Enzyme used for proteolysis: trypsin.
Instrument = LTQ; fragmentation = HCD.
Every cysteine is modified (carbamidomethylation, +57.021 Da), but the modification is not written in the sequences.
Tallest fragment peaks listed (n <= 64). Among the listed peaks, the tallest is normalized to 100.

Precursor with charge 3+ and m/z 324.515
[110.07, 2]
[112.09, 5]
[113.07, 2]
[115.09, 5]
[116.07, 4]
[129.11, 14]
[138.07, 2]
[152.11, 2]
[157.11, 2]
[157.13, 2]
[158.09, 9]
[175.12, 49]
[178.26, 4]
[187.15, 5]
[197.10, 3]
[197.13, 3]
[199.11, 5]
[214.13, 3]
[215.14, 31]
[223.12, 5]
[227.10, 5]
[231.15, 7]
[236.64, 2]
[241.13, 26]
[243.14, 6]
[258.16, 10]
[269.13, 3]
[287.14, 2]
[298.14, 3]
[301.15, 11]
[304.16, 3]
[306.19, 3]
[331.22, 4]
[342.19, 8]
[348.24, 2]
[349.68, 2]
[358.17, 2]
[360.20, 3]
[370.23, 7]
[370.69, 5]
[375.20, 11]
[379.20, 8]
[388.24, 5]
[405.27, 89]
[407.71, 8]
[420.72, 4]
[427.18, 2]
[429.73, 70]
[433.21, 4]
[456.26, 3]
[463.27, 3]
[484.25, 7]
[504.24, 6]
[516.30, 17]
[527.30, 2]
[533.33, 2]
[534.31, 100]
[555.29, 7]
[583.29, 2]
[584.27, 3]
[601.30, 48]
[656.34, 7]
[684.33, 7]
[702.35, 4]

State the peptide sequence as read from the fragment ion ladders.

For precursor m/z 324.515 and charge 3+: neutral mass 970.523 Da.

y series (read from the C-terminus; start 19.018, water plus a proton):
y1 175.12: +156.10 = R
y2 304.16: +129.04 = E
y3 375.20: +71.04 = A
y4 504.24: +129.04 = E
y5 601.30: +97.06 = P
MH+ - last y ion: 370.23 = an unread stretch

From these steps alone: [370.23 Da]PEAER.

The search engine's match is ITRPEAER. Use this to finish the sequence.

The gap of 370.23 is ITR, calculated 370.233.
Whole peptide: calculated 970.520 Da, measured 970.523.

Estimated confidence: 99%
Annotated peaks: 175.12: y1 | 304.16: y2 | 375.20: y3 | 504.24: y4 | 601.30: y5 | 301.15: y5^2 | 379.20: y6^2 | 429.73: y7^2 | 215.14: b2 | 157.11: y1-18 | 158.09: y1-17 | 287.14: y2-17 | 358.17: y3-17 | 583.29: y5-18 | 584.27: y5-17 | 370.69: y6-17^2 | 420.72: y7-18^2 | 197.13: b2-18 | 187.15: a2 | 298.14: internal-PEA | 427.18: internal-PEAE | 484.25: internal-TRPE | 112.09: imm. R-17